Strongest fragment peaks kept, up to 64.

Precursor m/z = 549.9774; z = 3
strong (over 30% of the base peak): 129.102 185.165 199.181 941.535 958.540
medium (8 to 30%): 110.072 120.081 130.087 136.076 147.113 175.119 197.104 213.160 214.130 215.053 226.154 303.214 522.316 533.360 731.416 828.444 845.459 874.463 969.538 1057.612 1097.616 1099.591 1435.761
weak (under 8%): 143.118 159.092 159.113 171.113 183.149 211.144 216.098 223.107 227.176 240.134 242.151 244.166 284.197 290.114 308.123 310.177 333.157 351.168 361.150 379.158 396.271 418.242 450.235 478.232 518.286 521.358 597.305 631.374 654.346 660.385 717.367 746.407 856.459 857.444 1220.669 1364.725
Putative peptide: LVAGSYVLNANKDRK (almost certain, 99%)
Mods: none; Theoretical neutral mass: 1646.9104 Da; Precursor error: -0.0 ppm; Taxon: Brachypodium distachyon; Residues the ladder does not order: L1-V2, G4-S5, N11-K12
Peak identities: y1 147.113 | y2 303.214 | y3 418.242 | y5 660.385 | y6 731.416 | y7 845.459 | y8 958.540 | y9 1057.612 | y10 1220.669 | y12 1364.725 | y13 1435.761 | b2 213.160 | b3 284.197 | y1-18 129.102 | y1-17 130.087 | a2 185.165 | VA-28 internal 143.118 | VA internal 171.113 | AGS internal 216.098 | GSY-18 internal 290.114 | GSY internal 308.123 | imm(Y) 136.076

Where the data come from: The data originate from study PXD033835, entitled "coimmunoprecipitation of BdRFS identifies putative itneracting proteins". This one is from Brachypodium distachyon. Co-IP eluates run briefly on 12.5% SDS-PAGE, excised as single band, reduced, alkylated, in-gel trypsin digested; nanoLC on C18 PepMap 25 cm, 30 min gradient; Q Exactive HF-X top-15 DDA with HCD. For digestion, trypsin was used. Fragment m/z values are singly charged equivalents where a charge could be assigned, and as recorded otherwise.